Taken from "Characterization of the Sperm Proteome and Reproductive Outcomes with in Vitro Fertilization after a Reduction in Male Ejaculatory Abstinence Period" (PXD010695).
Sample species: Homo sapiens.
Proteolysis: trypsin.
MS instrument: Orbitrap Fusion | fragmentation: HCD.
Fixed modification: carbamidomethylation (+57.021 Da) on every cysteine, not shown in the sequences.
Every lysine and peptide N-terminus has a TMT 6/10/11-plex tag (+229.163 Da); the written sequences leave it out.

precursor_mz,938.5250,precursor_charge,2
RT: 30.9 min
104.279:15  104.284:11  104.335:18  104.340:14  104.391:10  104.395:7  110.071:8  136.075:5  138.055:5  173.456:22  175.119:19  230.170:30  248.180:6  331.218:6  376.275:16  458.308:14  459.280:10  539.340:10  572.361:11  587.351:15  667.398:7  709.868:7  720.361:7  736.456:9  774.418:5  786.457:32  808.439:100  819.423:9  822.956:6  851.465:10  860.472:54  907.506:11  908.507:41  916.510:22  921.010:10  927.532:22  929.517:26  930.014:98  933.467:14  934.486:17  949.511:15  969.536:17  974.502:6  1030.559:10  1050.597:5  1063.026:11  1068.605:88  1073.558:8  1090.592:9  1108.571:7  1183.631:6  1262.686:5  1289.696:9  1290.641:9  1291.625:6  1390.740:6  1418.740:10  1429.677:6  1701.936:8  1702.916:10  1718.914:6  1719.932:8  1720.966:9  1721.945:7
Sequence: TGAIVDVPVGEELLGR + a sodium ion in place of a proton (+21.982 Da) (site open) (0.90)
Protein: ATP synthase F(1) complex subunit alpha, mitochondrial (ATP5F1A, P25705); Location: 134-149; Species: Homo sapiens; Observed mass: 1875.035 Da
Fragment matches: [(175.119, "y1+"), (230.170, "whole tag"), (331.218, "b1+"), (458.308, "y4+"), (459.280, "b3+"), (572.361, "b4+"), (587.351, "y5+"), (808.439, "b6+"), (907.506, "b7+"), (929.517, "prec-H2O++"), (930.014, "prec-NH3++"), (969.536, "y9+"), (1050.597, "y10-H2O+"), (1068.605, "y10+"), (1289.696, "b11+"), (1390.740, "a12+"), (1418.740, "b12+"), (1701.936, "b15+")]